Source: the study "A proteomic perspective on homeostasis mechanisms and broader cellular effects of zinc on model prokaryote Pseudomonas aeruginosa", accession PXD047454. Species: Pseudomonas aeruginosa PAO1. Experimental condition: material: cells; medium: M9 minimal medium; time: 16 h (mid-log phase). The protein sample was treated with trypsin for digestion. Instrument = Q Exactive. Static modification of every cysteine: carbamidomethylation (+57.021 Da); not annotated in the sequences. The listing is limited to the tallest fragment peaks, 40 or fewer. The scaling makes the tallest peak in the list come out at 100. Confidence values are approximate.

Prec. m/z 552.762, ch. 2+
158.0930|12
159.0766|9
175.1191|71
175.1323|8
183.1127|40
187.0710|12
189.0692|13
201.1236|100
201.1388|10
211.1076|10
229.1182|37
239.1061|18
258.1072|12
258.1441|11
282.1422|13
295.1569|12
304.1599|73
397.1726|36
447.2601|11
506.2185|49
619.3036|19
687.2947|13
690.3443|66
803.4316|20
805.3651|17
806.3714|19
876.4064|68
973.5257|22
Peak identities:
  175.12 y1 +R
  304.16 y2 +E
  506.22 y4 +SD
  619.30 y5 +I
  690.34 y6 +A
  805.37 y7 +D
  876.41 y8 +A
  229.12 b2 +EV
  158.09 y1-NH3
  211.11 b2-H2O
  282.14 b3-H2O
  397.17 b4-H2O
  201.12 a2
  159.08 AD-CO internal
  187.07 AD internal
  258.11 ADA internal
Interpretation: EVADAISDER [very strong]
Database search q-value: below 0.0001
Source protein: 4-hydroxythreonine-4-phosphate dehydrogenase (pdxA, Q9I5U4)
Species: Pseudomonas aeruginosa
Observed mass: 1103.509 Da
Order taken from the database: E1-V2, S7-D8